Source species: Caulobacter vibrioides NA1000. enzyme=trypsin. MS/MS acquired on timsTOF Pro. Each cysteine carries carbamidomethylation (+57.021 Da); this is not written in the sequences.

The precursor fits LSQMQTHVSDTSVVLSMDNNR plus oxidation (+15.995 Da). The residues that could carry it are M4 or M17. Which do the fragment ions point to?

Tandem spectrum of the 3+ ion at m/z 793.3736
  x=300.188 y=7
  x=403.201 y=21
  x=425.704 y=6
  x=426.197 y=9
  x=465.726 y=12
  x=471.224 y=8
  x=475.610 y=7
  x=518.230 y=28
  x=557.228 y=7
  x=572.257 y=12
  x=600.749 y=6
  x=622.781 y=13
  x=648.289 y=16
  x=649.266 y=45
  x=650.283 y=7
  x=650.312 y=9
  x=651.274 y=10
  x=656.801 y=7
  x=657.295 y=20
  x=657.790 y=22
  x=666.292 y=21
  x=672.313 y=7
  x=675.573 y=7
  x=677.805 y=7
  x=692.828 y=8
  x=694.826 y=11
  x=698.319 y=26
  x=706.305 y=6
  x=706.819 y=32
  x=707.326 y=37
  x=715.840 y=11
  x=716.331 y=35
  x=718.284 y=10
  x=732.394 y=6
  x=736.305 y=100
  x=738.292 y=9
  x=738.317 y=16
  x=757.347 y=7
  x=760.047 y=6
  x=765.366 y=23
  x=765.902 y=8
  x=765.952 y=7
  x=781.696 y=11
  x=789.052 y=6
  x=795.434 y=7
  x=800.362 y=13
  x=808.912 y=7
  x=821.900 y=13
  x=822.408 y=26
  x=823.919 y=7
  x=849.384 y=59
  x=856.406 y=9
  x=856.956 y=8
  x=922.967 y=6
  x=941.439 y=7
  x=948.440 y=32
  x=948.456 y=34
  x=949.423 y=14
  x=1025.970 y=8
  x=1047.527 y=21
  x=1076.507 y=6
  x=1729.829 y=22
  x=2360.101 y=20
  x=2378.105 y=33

M4 is the modified position, so the peptide reads LSQM(+15.99)QTHVSDTSVVLSMDNNR. A modification at M4 accounts for y5 at 649.266, y6 at 736.305 and y7 at 849.384, whereas one at M17 does not.

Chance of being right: 99%
What each peak is: internal VLS at 300.188, y3 at 403.201, y8-18(2+) at 465.726, b8(2+) at 471.224, y4 at 518.230, b10(2+) at 572.257, b11(2+) at 622.781, y5 at 649.266, b12-18(2+) at 657.295, b12-17(2+) at 657.790, b12(2+) at 666.292, b13-18(2+) at 706.819, b13-17(2+) at 707.326, b13(2+) at 715.840, y6-18 at 718.284, y6 at 736.305, b14(2+) at 765.366, b15(2+) at 821.900, b15(2+) isotope at 822.408, y7 at 849.384, b16-18(2+) at 856.406, b8 at 941.439, y8 at 948.456, y9 at 1047.527, b16 at 1729.829, prec at 2378.105